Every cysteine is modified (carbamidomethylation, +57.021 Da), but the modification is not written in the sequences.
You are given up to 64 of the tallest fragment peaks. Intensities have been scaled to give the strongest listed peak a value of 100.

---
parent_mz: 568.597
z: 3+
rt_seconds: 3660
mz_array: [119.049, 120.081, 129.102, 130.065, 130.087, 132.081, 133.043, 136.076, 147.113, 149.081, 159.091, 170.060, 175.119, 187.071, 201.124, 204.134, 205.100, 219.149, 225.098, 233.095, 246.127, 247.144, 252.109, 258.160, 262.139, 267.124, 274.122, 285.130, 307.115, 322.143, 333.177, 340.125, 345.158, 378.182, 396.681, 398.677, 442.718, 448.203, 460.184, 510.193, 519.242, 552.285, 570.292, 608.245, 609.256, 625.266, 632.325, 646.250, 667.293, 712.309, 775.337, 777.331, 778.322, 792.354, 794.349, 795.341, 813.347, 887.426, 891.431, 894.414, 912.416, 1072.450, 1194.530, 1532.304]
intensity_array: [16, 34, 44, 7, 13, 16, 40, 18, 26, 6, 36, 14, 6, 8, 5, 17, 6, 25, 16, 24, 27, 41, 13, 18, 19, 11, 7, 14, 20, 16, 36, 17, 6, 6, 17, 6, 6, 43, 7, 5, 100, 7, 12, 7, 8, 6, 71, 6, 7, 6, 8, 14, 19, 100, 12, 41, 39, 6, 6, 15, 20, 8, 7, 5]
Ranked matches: {"WVSHDSTVCLADADK": "99%"}
Molecular formula: C72H110N20O26S
Calculated monoisotopic mass: 1702.7621 Da
Explained intensity: 65%
From protein: Actin-related protein 2/3 complex subunit 1B (ARPC1B, O15143)
Protein positions: 219-233
Observed mass: 1702.769 Da
Annotation:
129.102 → y1-H2O
130.087 → y1-NH3
133.043 → Imm-C(cam)
147.113 → y1
159.091 → Imm-W
187.071 → internal-AD
201.124 → internal-TV
225.098 → internal-SH
246.127 → internal-CL-CO
258.160 → a2
262.139 → y2
274.122 → internal-CL
333.177 → y3
340.125 → internal-SHD
345.158 → internal-CLA
396.681 → y7^2+
448.203 → y4
460.184 → internal-CLAD
519.242 → y5
625.266 → b5
632.325 → y6
712.309 → b6
775.337 → y7-NH3
792.354 → y7
795.341 → b7-H2O
813.347 → b7
891.431 → y8
894.414 → b8-H2O
912.416 → b8
1072.450 → b9
1194.530 → y11

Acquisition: Biological source: Homo sapiens. Experimental condition: material: peripheral blood mononuclear cell nuclear extract; treatment: none (nuclear proteome); extract: nuclear extract, FASP digest; method: label-free, SAX fractionation; fraction: SAX pH 5. How were the ions fragmented? By HCD.